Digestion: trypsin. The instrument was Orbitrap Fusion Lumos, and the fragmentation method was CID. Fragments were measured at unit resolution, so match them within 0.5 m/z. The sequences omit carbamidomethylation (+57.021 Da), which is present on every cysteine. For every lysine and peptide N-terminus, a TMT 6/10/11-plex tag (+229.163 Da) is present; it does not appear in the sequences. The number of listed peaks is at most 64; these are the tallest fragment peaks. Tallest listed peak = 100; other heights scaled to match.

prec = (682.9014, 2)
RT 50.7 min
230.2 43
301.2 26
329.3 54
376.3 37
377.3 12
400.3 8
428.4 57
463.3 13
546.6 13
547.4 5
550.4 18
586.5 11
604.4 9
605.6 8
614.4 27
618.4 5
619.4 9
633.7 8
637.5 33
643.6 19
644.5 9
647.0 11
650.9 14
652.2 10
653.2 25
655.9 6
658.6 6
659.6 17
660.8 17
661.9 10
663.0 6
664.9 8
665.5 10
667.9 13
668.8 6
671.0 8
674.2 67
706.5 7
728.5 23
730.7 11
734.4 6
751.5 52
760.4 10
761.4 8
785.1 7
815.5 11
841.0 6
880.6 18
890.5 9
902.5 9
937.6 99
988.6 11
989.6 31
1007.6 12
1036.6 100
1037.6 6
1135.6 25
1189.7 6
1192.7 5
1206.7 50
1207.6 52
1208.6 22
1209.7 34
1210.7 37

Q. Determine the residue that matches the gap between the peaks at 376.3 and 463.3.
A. They sit 87.0 apart, and that matches serine (S) (residue mass 87.0).

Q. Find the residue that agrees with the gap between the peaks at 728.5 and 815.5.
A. Taking the difference yields 87.0, in agreement with serine (S), residue mass 87.0.

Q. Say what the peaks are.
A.
- 301.2: a1+
- 329.3: b1+
- 376.3: y1+
- 377.3: y1+ iso1
- 400.3: a2+
- 428.4: b2+
- 463.3: y2+
- 550.4: y3+
- 586.5: a3+
- 614.4: b3+
- 619.4: y4-H2O+
- 637.5: y4+
- 674.2: precursor-H2O++
- 728.5: b4+
- 734.4: y5-NH3+
- 751.5: y5+
- 815.5: b5+
- 902.5: b6+
- 937.6: y6+
- 989.6: b7+
- 1036.6: y7+
- 1037.6: y7+ iso1

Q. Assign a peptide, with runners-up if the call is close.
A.
#1 VVWNSSSK - 99%

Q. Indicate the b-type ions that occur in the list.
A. b1, b2, b3, b4, b5, b6 and b7.

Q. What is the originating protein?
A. MYND-type zinc finger-containing chromatin reader ZMYND8 (ZMYND8, Q9ULU4), residues 817 to 824.

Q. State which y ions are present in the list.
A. y1, y2, y3, y4, y5, y6 and y7.